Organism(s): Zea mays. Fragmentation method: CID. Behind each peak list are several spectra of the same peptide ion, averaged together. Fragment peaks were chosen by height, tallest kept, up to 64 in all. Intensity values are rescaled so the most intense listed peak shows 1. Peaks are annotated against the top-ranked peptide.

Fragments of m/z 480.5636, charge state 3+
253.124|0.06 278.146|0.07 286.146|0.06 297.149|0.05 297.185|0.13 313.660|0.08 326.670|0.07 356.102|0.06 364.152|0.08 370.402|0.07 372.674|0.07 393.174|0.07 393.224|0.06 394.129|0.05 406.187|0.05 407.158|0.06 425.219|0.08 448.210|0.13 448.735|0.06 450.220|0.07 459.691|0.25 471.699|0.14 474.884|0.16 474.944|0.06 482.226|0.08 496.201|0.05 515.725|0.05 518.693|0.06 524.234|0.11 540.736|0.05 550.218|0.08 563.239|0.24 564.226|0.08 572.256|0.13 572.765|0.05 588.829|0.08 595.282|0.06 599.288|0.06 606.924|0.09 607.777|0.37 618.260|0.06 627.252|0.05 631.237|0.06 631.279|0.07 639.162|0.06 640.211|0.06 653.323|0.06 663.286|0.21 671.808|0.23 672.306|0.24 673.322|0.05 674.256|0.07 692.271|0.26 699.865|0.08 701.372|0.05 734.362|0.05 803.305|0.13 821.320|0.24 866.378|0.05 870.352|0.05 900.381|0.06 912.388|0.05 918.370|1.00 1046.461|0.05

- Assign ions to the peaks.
  448.210 y4 | 563.239 y5 +D | 692.271 y6 +E | 821.320 y7 +E | 918.370 y8 +P | 459.691 y8^2 | 1046.461 y9 +K | 572.256 y10^2 +P | 607.777 y11^2 +A | 671.808 y12^2 +Q | 297.149 b3 +PQA | 674.256 y6-H2O | 803.305 y7-H2O | 900.381 y8-H2O | 663.286 y12-NH3^2 | 474.884 precursor-NH3^3 | 297.185 internal APK | 572.765 y10^2 iso1 | 672.306 y12^2 iso1

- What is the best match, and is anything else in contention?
  - PQAPKPEEDESGR (0.99)

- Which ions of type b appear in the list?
  b3.

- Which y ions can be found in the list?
  y4, y5, y6, y7, y8, y9, y10, y11 and y12.

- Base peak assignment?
  m/z 918.370 is y8: the last 8 residues (PEEDESGR), charge 1+.

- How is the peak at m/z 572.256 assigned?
  You are looking at y10^2 at m/z 572.256, which corresponds to the last 10 residues (PKPEEDESGR), charge 2+.